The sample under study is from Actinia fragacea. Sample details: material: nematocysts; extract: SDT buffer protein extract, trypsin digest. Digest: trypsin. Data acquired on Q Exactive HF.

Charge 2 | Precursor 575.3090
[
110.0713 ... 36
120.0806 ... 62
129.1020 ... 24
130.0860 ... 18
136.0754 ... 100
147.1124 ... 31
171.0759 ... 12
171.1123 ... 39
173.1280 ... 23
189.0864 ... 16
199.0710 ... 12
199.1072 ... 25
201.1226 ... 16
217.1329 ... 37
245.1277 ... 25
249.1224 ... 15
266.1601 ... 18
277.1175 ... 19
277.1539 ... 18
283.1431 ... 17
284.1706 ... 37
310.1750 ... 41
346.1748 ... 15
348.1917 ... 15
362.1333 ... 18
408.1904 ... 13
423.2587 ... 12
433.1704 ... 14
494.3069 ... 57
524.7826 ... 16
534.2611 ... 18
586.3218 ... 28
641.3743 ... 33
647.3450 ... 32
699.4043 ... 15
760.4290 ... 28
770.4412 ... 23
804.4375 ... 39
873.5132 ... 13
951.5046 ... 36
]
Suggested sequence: TPFYFPLHK
Confidence in the match: confident
PTMs: none | Formula: C59H80N12O12 | Calculated monoisotopic mass: 1148.6019 Da | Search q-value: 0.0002 | Protein match: Uncharacterized protein LOC116303204 (LOC116303204, A0A6P8INV8) | Measured neutral mass: 1148.603 Da
Ions assigned:
- 110.0713: imm. H
- 120.0806: imm. F
- 129.1020: y1-H2O
- 130.0860: y1-NH3
- 136.0754: imm. Y
- 147.1124: y1
- 171.1123: a2
- 199.1072: b2
- 217.1329: int(PF-CO)
- 245.1277: int(PF)
- 266.1601: y2-H2O
- 284.1706: y2
- 346.1748: b3
- 408.1904: int(PFY)
- 494.3069: y4
- 524.7826: y8 2+
- 641.3743: y5
- 804.4375: y6
- 951.5046: y7
Likely also present: ESYAIYIYK, charge 2, m/z 575.30; its peaks: y2 310.1750, y3 423.2587, y4 586.3218, y5 699.4043, y6 770.4412